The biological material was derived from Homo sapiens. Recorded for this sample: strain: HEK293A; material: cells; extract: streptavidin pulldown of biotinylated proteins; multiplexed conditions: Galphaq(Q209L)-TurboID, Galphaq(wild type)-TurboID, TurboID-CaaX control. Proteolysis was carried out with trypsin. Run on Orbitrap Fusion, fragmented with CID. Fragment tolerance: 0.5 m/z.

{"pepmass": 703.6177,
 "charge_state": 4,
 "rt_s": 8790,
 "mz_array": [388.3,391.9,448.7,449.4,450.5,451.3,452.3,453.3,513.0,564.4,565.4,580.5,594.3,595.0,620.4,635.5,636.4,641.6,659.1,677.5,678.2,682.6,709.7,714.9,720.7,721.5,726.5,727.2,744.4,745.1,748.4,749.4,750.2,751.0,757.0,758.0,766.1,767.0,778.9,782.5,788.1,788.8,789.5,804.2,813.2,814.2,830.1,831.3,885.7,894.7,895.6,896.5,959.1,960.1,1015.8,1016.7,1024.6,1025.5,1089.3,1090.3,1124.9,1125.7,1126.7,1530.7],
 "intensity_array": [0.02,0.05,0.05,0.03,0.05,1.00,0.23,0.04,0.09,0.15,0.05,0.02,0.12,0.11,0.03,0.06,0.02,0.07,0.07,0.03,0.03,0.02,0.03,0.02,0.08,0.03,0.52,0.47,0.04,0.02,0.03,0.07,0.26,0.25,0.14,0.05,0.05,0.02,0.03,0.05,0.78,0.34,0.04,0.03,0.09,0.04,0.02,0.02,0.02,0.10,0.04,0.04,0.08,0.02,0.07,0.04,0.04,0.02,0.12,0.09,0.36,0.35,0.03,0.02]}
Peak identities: {"y1 +K[TMTpro]": 451.3, "y2 +L": 564.4, "y3 +A": 635.5, "y4 +M[Oxidation]": 782.5, "y4^2": 391.9, "y10^2": 748.4, "y11^2 +E": 813.2, "b3 +[TMTpro]-SDL": 620.4, "b4 +E": 749.4, "b7^2 +M[Oxidation]QY": 594.3, "b10 +ETL": 1530.7, "b10^2": 766.1, "b11^2 +Q": 830.1, "b15^2": 1089.3, "b16^2 +A": 1124.9, "b10-H2O^2": 757.0, "y6^2 or b6^2": 513.0, "y12^2 or b12^2": 894.7, "y1 iso1": 452.3, "y2 iso1": 565.4, "y3 iso1": 636.4}
First choice: [TMTpro]-SDLEM[Oxidation]QYETLQEELM[Oxidation]ALK[TMTpro] - secure
Elemental formula: C109[13C]14H201N23[15N]4O42S2 | Precursor mass error: +7.2 ppm | Backbone bonds with an ion: 10 of 17 | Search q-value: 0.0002 | Source protein: Keratin, type I cytoskeletal 9 (KRT9, P35527) | Location: 272-289 | Organism: Homo sapiens | Neutral mass: 2810.442 Da | Residues the ladder does not order: S1-L3, M5-Y7, T9-L10, E12-L14